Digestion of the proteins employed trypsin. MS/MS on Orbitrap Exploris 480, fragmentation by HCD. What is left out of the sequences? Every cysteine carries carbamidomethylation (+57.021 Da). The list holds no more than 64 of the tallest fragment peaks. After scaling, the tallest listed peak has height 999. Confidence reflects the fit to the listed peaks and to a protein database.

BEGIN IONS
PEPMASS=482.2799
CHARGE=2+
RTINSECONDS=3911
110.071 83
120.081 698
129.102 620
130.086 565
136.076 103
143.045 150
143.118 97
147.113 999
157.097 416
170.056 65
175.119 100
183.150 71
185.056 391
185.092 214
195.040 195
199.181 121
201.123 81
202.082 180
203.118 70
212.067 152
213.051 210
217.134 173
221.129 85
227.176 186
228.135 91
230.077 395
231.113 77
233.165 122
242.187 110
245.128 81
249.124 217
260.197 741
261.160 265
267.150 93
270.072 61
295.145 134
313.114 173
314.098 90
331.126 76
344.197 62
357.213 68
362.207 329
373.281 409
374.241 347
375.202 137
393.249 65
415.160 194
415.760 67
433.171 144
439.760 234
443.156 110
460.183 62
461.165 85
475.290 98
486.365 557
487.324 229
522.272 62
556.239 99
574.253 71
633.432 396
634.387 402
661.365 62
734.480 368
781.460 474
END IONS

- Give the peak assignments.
  147.113 [y1 +K]; 260.197 [y2 +L]; 373.281 [y3 +L]; 486.365 [y4 +L]; 633.432 [y5 +F]; 734.480 [y6 +T]; 230.077 [b2 +DN]; 331.126 [b3 +T]; 129.102 [y1-H2O]; 130.086 [y1-NH3]; 242.187 [y2-H2O]; 415.760 [y7-H2O^2]; 212.067 [b2-H2O]; 213.051 [b2-NH3]; 313.114 [b3-H2O]; 314.098 [b3-NH3]; 460.183 [b4-H2O]; 461.165 [b4-NH3]; 574.253 [b5-NH3]; 202.082 [a2]; 199.181 [internal LL-CO]; 221.129 [internal TF-CO]; 227.176 [internal LL]; 231.113 [internal TF-H2O]; 233.165 [internal FL-CO]; 249.124 [internal TF]; 261.160 [internal FL]; 344.197 [internal TFL-H2O]; 362.207 [internal TFL]; 374.241 [internal FLL]; 475.290 [internal TFLL]; 120.081 [imm(F)]

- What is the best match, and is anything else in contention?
  DNTFLLLK
Confidence: secure
Lower-ranked matches: none found